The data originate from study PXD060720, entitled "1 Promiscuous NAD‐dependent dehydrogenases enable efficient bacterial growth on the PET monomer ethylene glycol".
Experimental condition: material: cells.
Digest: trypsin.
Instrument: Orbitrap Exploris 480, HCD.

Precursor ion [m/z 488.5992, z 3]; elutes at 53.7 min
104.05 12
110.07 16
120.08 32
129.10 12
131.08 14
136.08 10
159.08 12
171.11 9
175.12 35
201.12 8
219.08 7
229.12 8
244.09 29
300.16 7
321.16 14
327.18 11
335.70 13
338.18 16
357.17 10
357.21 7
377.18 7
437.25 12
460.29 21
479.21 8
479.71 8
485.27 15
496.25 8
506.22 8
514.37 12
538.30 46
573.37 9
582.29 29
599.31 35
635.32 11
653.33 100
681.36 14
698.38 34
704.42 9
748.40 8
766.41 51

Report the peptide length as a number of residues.
12 amino acid residues.

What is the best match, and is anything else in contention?
KDIQNVIDTVYR - 99%

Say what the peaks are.
Y immonium 136.08, y1 175.12, TV internal 201.12, DI internal 229.12, b5++ 300.16, y2-NH3 321.16, y2 338.18, DIQ internal 357.17, b3 357.21, y3 437.25, b4 485.27, y4 538.30, b5-NH3 582.29, b5 599.31, y5-H2O 635.32, y5 653.33, b6-NH3 681.36, b6 698.38, y6-H2O 748.40, y6 766.41

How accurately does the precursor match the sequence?
From the calculated m/z, 488.5999, an error of -1.5 ppm follows.

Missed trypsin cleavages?
Number missed: 1, directly after K1.

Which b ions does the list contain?
b3, b4, b5 and b6.